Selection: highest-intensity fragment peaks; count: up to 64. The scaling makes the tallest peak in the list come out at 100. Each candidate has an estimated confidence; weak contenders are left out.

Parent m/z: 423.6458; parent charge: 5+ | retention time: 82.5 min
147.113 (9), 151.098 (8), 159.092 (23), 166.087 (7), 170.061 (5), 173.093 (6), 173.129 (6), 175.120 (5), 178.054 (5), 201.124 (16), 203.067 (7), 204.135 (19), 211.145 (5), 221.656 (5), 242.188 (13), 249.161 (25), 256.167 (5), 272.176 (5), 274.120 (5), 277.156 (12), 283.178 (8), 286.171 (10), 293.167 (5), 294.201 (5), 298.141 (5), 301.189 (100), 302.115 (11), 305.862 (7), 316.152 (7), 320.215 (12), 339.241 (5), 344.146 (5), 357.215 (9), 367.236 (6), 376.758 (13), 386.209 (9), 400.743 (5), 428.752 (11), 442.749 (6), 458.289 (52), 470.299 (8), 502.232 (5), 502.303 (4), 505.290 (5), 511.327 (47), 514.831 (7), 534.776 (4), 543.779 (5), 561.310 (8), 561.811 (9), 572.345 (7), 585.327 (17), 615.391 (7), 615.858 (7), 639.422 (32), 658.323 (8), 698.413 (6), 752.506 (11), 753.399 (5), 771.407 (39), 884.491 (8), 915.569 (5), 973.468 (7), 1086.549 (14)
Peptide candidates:
#1 IKDIDWLSDIYLKPLPGK | weak, 50%
#2 LKDIDWLSDIYLKPLPGK | weak, 50%
I/L variants: identical fragment masses.
Fragment annotation, taking the likeliest candidate:
y1	147.113
y3++	151.098
W immonium	159.092
int. LS-CO	173.129
int. LS	201.124
int. SD	203.067
y2	204.135
int. PL	211.145
b2	242.188
int. IY-CO	249.161
y5++	256.167
int. DW-CO	274.120
int. IY	277.156
y3-H2O	283.178
b5++	293.167
int. LSD-H2O	298.141
y3	301.189
int. DW	302.115
y8+++	305.862
int. LSD	316.152
y6++	320.215
int. LKP	339.241
int. DID	344.146
b3	357.215
y7++	376.758
b6++	386.209
b7++	442.749
y8++	458.289
b4	470.299
int. DWLS	502.232
int. YLKP	502.303
y5	511.327
y9++	514.831
b9-H2O++	534.776
b9++	543.779
y10++	572.345
b5	585.327
y11++	615.858
y6	639.422
y7	752.506
b6-H2O	753.399
b6	771.407
b7	884.491
y8	915.569
b9	1086.549

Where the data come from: Proteins were subjected to digestion with trypsin. Acquisition: HCD on Q Exactive.